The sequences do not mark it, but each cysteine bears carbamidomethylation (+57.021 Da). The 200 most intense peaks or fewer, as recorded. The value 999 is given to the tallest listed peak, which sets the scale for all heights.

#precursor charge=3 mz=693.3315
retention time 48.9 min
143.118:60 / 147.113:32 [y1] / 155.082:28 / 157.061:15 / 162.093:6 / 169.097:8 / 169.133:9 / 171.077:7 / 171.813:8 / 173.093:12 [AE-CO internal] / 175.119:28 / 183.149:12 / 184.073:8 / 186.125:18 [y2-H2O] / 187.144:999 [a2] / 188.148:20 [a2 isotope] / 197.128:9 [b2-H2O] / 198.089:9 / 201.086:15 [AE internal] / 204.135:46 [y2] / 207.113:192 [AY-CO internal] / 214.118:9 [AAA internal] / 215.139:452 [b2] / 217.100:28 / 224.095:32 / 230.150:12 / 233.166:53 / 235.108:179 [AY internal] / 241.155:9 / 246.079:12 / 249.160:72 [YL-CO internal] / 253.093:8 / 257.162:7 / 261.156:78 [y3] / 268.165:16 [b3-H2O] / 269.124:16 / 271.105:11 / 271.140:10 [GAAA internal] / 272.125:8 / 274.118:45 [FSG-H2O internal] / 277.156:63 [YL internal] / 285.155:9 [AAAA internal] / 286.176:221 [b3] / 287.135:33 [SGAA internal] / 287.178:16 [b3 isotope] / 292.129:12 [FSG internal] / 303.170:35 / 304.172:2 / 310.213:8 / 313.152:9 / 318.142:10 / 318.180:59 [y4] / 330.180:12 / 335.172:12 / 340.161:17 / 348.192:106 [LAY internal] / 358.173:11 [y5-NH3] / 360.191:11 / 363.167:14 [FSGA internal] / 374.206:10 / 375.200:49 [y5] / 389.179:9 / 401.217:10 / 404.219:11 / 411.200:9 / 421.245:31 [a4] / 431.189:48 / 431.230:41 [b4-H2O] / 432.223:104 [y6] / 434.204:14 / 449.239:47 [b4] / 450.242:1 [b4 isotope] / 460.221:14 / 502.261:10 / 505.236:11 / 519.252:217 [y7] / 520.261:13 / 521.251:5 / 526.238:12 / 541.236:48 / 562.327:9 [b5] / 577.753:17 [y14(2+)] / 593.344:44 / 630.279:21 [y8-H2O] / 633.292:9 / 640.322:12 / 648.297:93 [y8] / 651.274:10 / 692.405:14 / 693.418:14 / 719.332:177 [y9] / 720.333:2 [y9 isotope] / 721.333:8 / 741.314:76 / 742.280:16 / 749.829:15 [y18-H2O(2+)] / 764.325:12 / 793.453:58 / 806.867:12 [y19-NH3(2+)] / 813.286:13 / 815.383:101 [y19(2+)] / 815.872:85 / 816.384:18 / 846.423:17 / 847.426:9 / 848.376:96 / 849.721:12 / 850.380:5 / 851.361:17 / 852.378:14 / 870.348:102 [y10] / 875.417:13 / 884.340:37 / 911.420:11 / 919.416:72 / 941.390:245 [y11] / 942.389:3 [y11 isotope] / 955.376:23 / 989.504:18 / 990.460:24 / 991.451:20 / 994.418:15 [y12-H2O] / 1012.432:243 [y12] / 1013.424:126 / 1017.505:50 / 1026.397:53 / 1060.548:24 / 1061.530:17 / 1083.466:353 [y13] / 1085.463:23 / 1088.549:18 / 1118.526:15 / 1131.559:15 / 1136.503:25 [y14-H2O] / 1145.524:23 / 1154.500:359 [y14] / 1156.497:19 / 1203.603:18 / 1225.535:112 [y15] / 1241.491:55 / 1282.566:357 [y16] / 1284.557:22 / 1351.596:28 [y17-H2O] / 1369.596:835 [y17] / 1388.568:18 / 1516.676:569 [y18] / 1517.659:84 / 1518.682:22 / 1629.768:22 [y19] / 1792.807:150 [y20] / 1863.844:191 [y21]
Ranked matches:
* TLAYLFSGAAAAAEAESGGGGGK with a sodium ion in place of a proton (+21.982 Da); the site is not settled (prob. 90%)

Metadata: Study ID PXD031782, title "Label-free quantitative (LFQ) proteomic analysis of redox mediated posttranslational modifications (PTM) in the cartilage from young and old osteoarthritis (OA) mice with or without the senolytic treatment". Sample: Mus musculus. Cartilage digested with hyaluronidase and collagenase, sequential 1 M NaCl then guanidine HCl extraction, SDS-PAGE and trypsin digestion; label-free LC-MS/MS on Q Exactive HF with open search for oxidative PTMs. Experimental condition: strain: C57BL/6; material: knee joint cartilage; health: osteoarthritis (anterior cruciate ligament transection). Peptides were generated by digestion with trypsin. Measured on Q Exactive HF.